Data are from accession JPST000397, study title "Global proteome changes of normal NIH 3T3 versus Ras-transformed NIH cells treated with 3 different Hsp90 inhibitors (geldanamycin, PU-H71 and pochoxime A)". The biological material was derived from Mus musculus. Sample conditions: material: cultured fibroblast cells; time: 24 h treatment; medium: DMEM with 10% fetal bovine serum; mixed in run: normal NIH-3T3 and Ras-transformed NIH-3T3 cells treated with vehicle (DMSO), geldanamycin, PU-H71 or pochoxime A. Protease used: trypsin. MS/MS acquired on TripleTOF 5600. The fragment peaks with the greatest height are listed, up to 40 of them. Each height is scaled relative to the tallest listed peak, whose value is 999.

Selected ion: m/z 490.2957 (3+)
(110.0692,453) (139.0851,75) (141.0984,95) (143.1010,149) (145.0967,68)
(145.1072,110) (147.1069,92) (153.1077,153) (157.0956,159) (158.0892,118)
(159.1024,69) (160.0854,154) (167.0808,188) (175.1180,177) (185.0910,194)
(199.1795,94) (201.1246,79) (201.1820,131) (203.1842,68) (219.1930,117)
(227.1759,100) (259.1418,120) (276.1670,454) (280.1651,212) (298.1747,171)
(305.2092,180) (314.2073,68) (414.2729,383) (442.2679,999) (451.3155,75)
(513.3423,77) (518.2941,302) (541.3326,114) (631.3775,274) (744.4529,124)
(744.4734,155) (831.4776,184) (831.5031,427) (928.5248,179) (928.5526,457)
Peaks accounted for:
m/z 175.1180: y1 +R
m/z 276.1670: y2 +T
m/z 518.2941: y4 +LE
m/z 631.3775: y5 +I
m/z 744.4529: y6 +L
m/z 831.5031: y7 +S
m/z 928.5526: y8 +P
m/z 442.2679: b1 +(itraq8)-H
m/z 541.3326: b2 +V
m/z 259.1418: y2-NH3
m/z 414.2729: a1
m/z 513.3423: a2
m/z 157.0956: int(PS-CO)
m/z 167.0808: int(PS-H2O)
m/z 185.0910: int(PS)
m/z 199.1795: int(LI-CO)
m/z 201.1246: int(SL)
m/z 227.1759: int(LI)
m/z 280.1651: int(PSL-H2O)
m/z 298.1747: int(PSL)
m/z 314.2073: int(SLI)
m/z 110.0692: imm. H
Peptide call: (itraq8)-HVPSLILETR
ID confidence: near certain, 99%
Lower-ranked matches: none
Mods: an iTRAQ 8-plex tag on the N-terminus
Calculated mass: 1467.8716 Da
Backbone bonds with an ion: 8 of 9
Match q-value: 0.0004
Protein match: Acetoacetyl-CoA synthetase (Aacs, Q9D2R0)
Taxon: Mus musculus
Precursor neutral mass: 1467.865 Da
Residues the ladder does not order: L7-E8